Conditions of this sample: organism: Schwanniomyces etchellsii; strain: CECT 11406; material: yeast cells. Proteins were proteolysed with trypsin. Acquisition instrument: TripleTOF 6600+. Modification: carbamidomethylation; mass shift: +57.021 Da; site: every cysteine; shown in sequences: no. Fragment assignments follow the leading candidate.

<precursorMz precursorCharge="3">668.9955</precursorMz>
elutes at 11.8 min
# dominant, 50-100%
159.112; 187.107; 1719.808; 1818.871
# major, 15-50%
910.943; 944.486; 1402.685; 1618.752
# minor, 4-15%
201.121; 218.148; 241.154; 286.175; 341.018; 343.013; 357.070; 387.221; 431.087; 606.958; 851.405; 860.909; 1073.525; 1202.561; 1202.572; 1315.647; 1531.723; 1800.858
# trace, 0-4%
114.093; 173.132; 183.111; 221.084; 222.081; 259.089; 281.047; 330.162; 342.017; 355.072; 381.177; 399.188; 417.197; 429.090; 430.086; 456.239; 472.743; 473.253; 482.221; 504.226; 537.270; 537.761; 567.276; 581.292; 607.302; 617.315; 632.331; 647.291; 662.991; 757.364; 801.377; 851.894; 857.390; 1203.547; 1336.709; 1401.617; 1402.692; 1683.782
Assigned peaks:
a2	159.112
b2	187.107
y2-NH3	201.121
y2	218.148
b3	286.175
y3-NH3	330.162
b4	387.221
int(VTSE)	417.197
b5-H2O	456.239
y8^2	472.743
y9^2	537.270
y16^3	606.958
y5	632.331
prec-H2O^3	662.991
y13-H2O^2	757.364
y14-NH3^2	801.377
y15-H2O^2	851.405
y15-NH3^2	851.894
y8	944.486
y9	1073.525
y10	1202.561
y11	1315.647
y12	1402.685
y13	1531.723
y14	1618.752
y15	1719.808
y16-H2O	1800.858
y16	1818.871
Putative IDs:
#1 SVVTSESLEEPSQREEAK [high]
Modified residues: none
Elemental formula: C82H137N23O35
Mass error: -0.0 ppm
Neutral mass: 2003.965 Da
Order not shown by the fragments: S1-V2, P11-Q13, R14-E16, A17-K18